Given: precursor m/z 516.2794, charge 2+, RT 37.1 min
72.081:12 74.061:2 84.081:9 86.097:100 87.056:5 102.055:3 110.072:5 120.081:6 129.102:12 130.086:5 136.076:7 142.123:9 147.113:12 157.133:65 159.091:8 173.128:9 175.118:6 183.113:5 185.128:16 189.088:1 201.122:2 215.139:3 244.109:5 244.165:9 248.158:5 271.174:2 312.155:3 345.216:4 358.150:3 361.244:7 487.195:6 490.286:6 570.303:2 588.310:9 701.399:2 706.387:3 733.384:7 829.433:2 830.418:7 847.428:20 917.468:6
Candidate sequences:
  AINGWELTK (99%)
Mods: none; Intensity explained: 73%; Peptide ends: one end was not made by the enzyme; Stretches of unproven order: A1-I2, G4-W5
Fragment assignments:
- 74.061: imm. T
- 84.081: imm. K-NH3
- 86.097: imm. L/I
- 87.056: imm. N
- 102.055: imm. E
- 129.102: y(1)-H2O
- 130.086: y(1)-NH3
- 147.113: y(1)
- 157.133: a(2)
- 159.091: imm. W
- 185.128: b(2)
- 215.139: int. LT
- 244.109: int. GW
- 248.158: y(2)
- 271.174: a(3)
- 358.150: int. NGW
- 361.244: y(3)
- 487.195: int. NGWE
- 490.286: y(4)
- 733.384: y(6)
- 847.428: y(7)

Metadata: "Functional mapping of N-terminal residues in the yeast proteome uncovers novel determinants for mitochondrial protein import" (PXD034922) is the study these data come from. Material from Saccharomyces cerevisiae was analysed. Sample conditions: strain: BY4741; material: cells; genotype: ARD1-protein A tagged; treatment: bait Ard1p (NatA); extract: IgG affinity purification of translating ribosomes (sel-TRAP). The digesting enzyme was trypsin. Instrument = Q Exactive; fragmentation = HCD.